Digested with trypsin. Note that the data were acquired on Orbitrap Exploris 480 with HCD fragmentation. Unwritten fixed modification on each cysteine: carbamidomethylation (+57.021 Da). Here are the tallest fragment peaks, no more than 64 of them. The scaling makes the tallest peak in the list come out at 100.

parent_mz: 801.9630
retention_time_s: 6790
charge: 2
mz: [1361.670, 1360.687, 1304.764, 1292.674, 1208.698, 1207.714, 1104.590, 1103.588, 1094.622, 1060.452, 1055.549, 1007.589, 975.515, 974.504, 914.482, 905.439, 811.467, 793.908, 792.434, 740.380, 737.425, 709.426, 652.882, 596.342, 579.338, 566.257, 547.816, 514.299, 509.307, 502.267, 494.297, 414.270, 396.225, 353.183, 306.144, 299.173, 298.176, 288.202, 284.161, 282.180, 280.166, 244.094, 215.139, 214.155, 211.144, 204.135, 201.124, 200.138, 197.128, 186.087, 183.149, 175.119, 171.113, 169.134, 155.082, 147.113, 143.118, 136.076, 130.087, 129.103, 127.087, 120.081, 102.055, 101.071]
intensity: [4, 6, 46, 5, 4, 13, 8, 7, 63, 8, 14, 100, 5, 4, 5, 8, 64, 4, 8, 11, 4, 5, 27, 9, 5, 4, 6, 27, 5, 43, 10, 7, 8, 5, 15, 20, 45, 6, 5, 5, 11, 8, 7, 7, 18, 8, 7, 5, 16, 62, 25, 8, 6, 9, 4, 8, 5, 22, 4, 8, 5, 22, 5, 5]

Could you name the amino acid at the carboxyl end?
Arginine, i.e. R.

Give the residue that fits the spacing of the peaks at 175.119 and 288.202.
The observed gap, 113.083, agrees with the residue mass of leucine or isoleucine (L/I), 113.084.

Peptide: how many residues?
Peptide length = 15 residues.

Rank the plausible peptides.
ANLPISPVPSIPEIR
Certainty: very high
Other contenders: none

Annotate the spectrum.
y9 at 1007.59, y7 at 811.47, y10 at 1094.62, b2 at 186.09, y12 at 1304.76, int(PIS) at 298.18, y4 at 514.30, y12^2 at 652.88, int(LP-CO) at 183.15, b3 at 299.17, int(LP) at 211.14, int(PV) at 197.13, y11 at 1207.71, int(PIS-H2O) at 280.17, int(PISPV) at 494.30, int(PV-CO) at 169.13, b6 at 596.34, b4 at 396.23, y1 at 175.12, int(IS) at 201.12, y10^2 at 547.82, y2 at 288.20, int(SPV) at 284.16, immonium E at 102.06, b5 at 509.31, y13^2 at 709.43

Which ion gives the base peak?
The peak at m/z 1007.589 belongs to y9, i.e. the last 9 residues (PVPSIPEIR), charge 1+.

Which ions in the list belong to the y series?
y1, y2, y4, y7, y9, y10, y11, y12 and y13.